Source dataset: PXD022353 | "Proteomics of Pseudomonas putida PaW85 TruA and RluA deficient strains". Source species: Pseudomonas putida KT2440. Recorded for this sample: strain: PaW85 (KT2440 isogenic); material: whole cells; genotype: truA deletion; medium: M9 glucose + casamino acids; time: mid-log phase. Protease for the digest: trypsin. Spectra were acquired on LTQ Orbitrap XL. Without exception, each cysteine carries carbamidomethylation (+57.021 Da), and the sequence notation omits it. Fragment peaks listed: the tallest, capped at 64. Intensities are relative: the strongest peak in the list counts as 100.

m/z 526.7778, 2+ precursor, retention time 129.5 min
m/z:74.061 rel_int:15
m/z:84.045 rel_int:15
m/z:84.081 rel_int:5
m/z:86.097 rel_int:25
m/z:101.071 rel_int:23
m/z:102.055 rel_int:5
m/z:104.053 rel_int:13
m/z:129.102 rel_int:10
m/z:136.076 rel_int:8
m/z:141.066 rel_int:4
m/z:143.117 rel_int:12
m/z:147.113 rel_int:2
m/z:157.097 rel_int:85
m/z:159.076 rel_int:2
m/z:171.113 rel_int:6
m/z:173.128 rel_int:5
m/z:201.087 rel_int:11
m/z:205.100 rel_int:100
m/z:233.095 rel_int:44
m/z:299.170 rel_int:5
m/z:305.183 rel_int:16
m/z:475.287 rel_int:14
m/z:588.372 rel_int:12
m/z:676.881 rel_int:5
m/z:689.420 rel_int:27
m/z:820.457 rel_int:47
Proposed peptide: TMMTLGLTGK
Match probability: 99%
Modified residues: none | Molecular formula: C44H81N11O14S2 | Calculated mass: 1051.5406 Da | Error: +0.4 ppm | Backbone bonds with an ion: 6 of 9 | Taxon: Pseudomonas putida | Neutral mass: 1051.541 Da
Marked peaks:
m/z 74.061: a1
m/z 84.081: imm. K-NH3
m/z 86.097: imm. L/I
m/z 104.053: imm. M
m/z 129.102: y1-H2O
m/z 141.066: TG-H2O internal
m/z 143.117: LG-CO internal
m/z 147.113: y1
m/z 159.076: TG internal
m/z 171.113: LG internal
m/z 205.100: a2
m/z 233.095: b2
m/z 305.183: y3
m/z 475.287: y5
m/z 588.372: y6
m/z 689.420: y7
m/z 820.457: y8